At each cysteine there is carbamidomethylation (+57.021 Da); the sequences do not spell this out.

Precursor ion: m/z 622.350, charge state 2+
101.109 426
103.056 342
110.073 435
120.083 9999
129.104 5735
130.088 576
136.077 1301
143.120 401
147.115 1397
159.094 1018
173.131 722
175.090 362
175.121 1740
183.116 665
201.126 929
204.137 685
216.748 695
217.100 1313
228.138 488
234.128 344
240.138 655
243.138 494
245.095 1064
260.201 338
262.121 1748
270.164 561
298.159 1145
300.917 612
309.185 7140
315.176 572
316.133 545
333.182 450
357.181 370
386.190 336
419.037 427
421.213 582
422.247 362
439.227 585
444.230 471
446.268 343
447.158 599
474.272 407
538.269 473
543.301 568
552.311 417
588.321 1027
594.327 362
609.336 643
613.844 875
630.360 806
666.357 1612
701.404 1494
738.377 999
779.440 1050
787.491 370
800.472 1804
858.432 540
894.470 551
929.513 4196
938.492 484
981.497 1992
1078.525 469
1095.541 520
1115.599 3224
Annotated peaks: 175.121 y1; 474.272 y4; 588.321 y5; 701.404 y6; 800.472 y7; 929.513 y8; 1115.599 y9; 444.230 b3; 543.301 b4; 298.159 b2-NH3; 101.109 a1; 613.844 p-NH3(2+); 159.094 imm W
Proposed sequence: KWEVLNAIDR (confidence 99%)
Elemental formula: C56H90N16O16; Monoisotopic mass: 1242.6721 Da; Taxon: Carnobacterium maltaromaticum; Observed mass: 1242.685 Da
Likely co-fragmented peptide: FNSDINLEYK (2+), giving 147.115 y1; 262.121 b2; 439.227 y3; 552.311 y4; 666.357 y5; 779.440 y6; 894.470 y7; 981.497 y8; 1095.541 y9

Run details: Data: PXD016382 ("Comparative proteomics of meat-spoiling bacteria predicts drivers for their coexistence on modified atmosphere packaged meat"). Conditions of this sample: material: bacterial cells; medium: meat simulation medium; time: exponential growth phase. Proteolytic enzyme: trypsin. The instrument in this experiment was Q Exactive HF-X; ions were fragmented by HCD.